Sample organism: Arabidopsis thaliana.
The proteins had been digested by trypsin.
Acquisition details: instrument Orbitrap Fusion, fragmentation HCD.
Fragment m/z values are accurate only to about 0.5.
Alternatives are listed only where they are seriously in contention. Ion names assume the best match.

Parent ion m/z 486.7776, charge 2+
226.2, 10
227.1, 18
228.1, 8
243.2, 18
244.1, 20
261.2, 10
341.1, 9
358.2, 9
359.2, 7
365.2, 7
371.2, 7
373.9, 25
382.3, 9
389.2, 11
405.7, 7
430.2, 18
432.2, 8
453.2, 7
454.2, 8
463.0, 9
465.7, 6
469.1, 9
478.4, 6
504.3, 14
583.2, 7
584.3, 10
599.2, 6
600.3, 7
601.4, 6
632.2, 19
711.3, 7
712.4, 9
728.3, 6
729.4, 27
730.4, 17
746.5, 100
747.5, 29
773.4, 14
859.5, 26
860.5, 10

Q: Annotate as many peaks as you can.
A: y2 261.2; y3 389.2; y4 504.3; y5 632.2; y6 746.5; y6(2+) 373.9; y7 859.5; y7(2+) 430.2; b2 227.1; b3 341.1; b4 469.1; b5 584.3; b6 712.4; y2-H2O 243.2; y2-NH3 244.1; y3-H2O 371.2; y6-H2O 728.3; y6 iso1 747.5; y7 iso1 860.5

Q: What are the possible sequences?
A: LINQDKNK (firm)

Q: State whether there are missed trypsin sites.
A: The peptide has 1, after K6.